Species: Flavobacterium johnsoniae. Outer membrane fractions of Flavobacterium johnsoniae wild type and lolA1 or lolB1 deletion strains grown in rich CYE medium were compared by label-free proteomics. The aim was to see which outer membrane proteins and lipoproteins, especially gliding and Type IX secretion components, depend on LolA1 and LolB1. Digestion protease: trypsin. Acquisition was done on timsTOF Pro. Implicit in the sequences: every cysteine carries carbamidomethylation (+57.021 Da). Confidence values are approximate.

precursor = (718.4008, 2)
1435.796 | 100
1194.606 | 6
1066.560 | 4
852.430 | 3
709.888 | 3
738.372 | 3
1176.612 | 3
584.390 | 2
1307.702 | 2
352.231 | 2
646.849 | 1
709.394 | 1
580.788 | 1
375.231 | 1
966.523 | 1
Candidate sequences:
- KIQTLNSEFSIR | very strong, 99%
Modified residues: none
Chemical formula: C63H106N18O20
Calculated monoisotopic mass: 1434.7831 Da
Mass error: +2.8 ppm
Intensity explained: 96%
Source protein: DUF4272 domain-containing protein (Fjoh_4073, A5FCI8)
Residues: 100-111
Ion assignments:
mz,ion
352.23,b3-H2O
375.23,y3
709.39,precursor-H2O++
709.89,precursor-NH3++
738.37,y6
852.43,y7
1066.56,y9
1176.61,y10-H2O
1194.61,y10
1307.70,y11
1435.80,precursor